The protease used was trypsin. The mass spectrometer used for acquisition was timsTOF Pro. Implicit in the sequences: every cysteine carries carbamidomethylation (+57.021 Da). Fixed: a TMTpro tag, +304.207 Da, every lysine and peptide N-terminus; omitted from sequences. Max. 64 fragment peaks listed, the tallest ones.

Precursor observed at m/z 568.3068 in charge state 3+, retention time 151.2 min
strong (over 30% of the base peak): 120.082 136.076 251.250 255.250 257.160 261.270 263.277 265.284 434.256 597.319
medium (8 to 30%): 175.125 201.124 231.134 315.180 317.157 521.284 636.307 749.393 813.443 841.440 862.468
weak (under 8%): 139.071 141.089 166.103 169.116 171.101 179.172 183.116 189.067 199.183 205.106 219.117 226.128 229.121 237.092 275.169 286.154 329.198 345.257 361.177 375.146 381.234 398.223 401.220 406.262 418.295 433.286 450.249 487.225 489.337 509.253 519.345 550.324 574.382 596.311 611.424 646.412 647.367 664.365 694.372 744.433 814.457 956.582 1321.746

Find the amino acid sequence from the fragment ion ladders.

For precursor m/z 568.3068 and charge 3+: neutral mass 1701.899 Da.

y series, C-terminal residue first, counted from water plus a proton (19.018):
y? 450.249: +431.231 = an unresolved gap
y? 521.284: +71.035 = A
y? 636.307: +115.023 = D
y? 749.393: +113.086 = L/I
Mass difference, last y ion to MH+: 953.51 = an unresolved gap

b ladder, starting at 1.007 for a proton, read from the N-terminus:
b1 434.256: +433.249 = E with the terminal +304.21
b2 597.319: +163.063 = Y
b3 694.372: +97.053 = P
b4 841.440: +147.068 = F

Between the cleavages of b 841.440 and y 749.393, by the precursor mass: 113.08 = L/I

Together the steps give EYPFLLDA[gap 431.231], with each open stretch written as its mass. Read L as L or I.

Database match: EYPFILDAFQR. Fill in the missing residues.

- FQR: calculated 431.228, observed 431.231
The peptide's calculated mass is 1701.905 Da.

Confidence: 99%
Fragment ions: {"450.249": "y3", "521.284": "y4", "636.307": "y5", "749.393": "y6", "434.256": "b1", "597.319": "b2", "694.372": "b3", "841.440": "b4", "286.154": "y2-NH3", "406.262": "a1", "813.443": "a4", "120.082": "imm(F)", "136.076": "imm(Y)"}